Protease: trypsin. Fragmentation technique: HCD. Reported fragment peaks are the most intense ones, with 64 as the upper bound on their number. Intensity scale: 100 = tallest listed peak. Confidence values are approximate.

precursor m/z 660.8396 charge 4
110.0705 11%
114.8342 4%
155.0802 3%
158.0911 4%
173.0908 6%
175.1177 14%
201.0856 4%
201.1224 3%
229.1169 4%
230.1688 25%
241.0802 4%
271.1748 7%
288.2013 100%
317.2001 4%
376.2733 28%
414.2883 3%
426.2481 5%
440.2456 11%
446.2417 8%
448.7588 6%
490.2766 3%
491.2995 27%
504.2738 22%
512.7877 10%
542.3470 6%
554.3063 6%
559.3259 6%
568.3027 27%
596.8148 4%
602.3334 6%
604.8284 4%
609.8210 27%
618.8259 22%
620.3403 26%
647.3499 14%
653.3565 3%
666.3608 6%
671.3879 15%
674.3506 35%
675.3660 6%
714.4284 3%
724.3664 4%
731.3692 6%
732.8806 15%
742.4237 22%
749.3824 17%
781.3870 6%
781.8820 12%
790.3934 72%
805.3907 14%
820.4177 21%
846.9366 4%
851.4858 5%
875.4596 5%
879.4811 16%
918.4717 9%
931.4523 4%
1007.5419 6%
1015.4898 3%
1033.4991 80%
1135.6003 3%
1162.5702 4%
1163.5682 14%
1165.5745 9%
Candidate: (tmt)-ALQEAHQQTLDDLQAEEDK(tmt) [99%]
Chemical formula: C106[13C]8H184N28[15N]2O41; Calculated monoisotopic mass: 2639.3444 Da; Mass error: -5.7 ppm; Share of listed intensity explained: 57%; Backbone bonds with an ion: 17 of 18; Observed mass: 2639.329 Da; Order not shown by the fragments: A1-L2
Peak assignments:
immonium H 110.0705
int. EA-CO 173.0908
int. EA 201.0856
int. LD-CO 201.1224
int. LD 229.1169
cleaved tag 230.1688
y1 376.2733
b2 414.2883
b6 2+ 440.2456
y2 491.2995
b7 2+ 504.2738
b3 542.3470
b8 2+ 568.3027
y3-H2O 602.3334
b9-H2O 2+ 609.8210
b9 2+ 618.8259
y3 620.3403
b10-H2O 2+ 666.3608
b4 671.3879
b10 2+ 675.3660
a5 714.4284
b11-NH3 2+ 724.3664
y4-H2O 731.3692
b11 2+ 732.8806
b5 742.4237
y4 749.3824
b12-H2O 2+ 781.3870
b12-NH3 2+ 781.8820
b12 2+ 790.3934
y5 820.4177
b13 2+ 846.9366
a6 851.4858
b6 879.4811
y6-NH3 931.4523
b7 1007.5419
b8 1135.6003